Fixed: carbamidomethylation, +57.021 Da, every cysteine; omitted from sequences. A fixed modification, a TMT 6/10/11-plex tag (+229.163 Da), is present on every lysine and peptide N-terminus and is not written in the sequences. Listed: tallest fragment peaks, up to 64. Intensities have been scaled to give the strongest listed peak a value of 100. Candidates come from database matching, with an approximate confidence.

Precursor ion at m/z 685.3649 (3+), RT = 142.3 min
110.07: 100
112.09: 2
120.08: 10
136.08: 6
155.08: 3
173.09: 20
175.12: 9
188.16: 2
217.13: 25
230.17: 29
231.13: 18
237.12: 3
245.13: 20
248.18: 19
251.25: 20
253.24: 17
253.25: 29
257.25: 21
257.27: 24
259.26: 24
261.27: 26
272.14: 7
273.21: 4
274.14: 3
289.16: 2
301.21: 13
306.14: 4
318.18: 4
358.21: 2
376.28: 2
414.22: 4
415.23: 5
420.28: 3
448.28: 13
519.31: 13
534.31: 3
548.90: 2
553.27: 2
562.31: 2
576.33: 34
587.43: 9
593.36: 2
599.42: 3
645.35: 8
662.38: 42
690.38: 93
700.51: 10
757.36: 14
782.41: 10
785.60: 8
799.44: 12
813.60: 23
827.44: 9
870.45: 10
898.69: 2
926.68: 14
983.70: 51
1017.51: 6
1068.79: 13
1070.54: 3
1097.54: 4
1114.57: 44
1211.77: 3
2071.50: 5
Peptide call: AFAGNHLPFIGFTYNR - very high, 99%
PTMs: only the fixed ones | Formula: C95[13C]4H141N24[15N]O23 | Theoretical neutral mass: 2053.0737 Da | Share of listed intensity explained: 58% | Bond coverage: 13 of 15 | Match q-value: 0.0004 | Organism: Mytilus galloprovincialis | Observed mass: 2053.073 Da
Peak annotations: 110.07 (imm. H), 112.09 (imm. R-NH3), 120.08 (imm. F), 136.08 (imm. Y), 175.12 (y1), 217.13 (int PF-CO), 230.17 (intact tag), 245.13 (int PF), 272.14 (y2-NH3), 273.21 (a1), 289.16 (y2), 301.21 (b1), 306.14 (int GFT), 318.18 (int FIG), 358.21 (int LPF), 414.22 (b6++), 415.23 (int PFIG), 420.28 (a2), 448.28 (b2), 519.31 (b3), 553.27 (y4), 562.31 (int PFIGF), 576.33 (b4), 662.38 (a5), 690.38 (b5), 757.36 (y6), 799.44 (a6), 827.44 (b6), 870.45 (y7), 1017.51 (y8), 1097.54 (y9-NH3), 1114.57 (y9)

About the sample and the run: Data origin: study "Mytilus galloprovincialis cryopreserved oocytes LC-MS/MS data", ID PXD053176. Species sampled: Mytilus galloprovincialis. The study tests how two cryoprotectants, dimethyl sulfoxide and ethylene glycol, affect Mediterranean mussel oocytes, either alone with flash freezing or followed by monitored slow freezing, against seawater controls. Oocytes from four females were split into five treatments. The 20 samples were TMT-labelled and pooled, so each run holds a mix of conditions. Sample details: material: oocytes; multiplexed conditions: seawater control, DMSO 1.5 M, ethylene glycol 1.5 M, each cryoprotectant with flash freezing or monitored slow freezing; fraction: 8. Protease used: trypsin. Recorded on LTQ Orbitrap Elite.